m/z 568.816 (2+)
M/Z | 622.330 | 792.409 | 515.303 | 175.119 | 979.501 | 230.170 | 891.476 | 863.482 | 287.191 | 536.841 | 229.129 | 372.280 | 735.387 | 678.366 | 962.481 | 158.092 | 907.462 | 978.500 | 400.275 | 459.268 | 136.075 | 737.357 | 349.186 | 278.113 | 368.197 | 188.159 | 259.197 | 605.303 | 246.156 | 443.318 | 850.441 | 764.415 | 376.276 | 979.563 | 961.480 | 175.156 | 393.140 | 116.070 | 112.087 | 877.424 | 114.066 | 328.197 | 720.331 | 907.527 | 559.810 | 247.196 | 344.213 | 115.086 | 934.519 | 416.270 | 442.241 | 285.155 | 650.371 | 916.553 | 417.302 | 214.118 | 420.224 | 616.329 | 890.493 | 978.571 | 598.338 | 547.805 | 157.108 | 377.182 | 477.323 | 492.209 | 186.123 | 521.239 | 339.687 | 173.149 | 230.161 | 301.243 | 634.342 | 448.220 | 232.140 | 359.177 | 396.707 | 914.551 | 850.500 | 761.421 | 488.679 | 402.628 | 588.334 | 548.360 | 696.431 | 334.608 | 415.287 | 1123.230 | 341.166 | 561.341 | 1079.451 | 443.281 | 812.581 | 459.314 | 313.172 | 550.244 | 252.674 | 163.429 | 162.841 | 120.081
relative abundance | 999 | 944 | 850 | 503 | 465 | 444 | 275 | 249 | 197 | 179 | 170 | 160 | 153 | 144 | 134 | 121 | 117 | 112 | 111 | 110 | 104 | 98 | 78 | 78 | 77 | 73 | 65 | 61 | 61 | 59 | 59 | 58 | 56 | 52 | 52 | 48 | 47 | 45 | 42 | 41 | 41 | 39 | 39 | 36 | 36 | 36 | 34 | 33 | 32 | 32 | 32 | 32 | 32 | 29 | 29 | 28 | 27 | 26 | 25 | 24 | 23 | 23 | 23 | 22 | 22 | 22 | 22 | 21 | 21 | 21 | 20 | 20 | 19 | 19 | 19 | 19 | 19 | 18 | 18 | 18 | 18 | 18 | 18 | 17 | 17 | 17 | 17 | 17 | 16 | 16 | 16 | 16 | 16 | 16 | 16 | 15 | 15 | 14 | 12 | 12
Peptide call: (+229.16)-GLDYGGVAR (confidence 99%)
Modified residues: a TMT 6/10/11-plex tag on the N-terminus; Molecular formula: C47[13C]4H82N13[15N]O15; Theoretical neutral mass: 1135.6189 Da; Share of listed intensity explained: 70%; Bonds covered: 8 of 8; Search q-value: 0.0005; Observed mass: 1135.617 Da; Stretches of unproven order: none
Interpreted peaks:
y(6)	622.330
b(6)	792.409
b(3)	515.303
y(1)	175.119
cleaved tag	230.170
b(7)	891.476
a(7)	863.482
b(1)	287.191
y(2)-NH3	229.129
a(2)	372.280
b(5)	735.387
b(4)	678.366
y(1)-NH3	158.092
b(2)	400.275
y(5)	459.268
imm Y	136.075
y(7)	737.357
int. YGG	278.113
a(1)	259.197
y(6)-NH3	605.303
y(2)	246.156
y(8)	850.441
a(6)	764.415
int. DYGG	393.140
imm R-NH3	112.087
y(3)-NH3	328.197
y(7)-NH3	720.331
parent-H2O++	559.810
y(5)-NH3	442.241
int. GGVA	285.155
a(4)	650.371
int. GGV	214.118
y(1)-H2O	157.108
int. YGGV	377.182

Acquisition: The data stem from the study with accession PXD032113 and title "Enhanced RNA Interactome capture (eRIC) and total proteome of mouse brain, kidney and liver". The sample analysed here came from Mus musculus. Recorded for this sample: strain: C57BL/6J; genotype: wild type. Protease for the digest: trypsin. Note that the instrument was Orbitrap Fusion Lumos.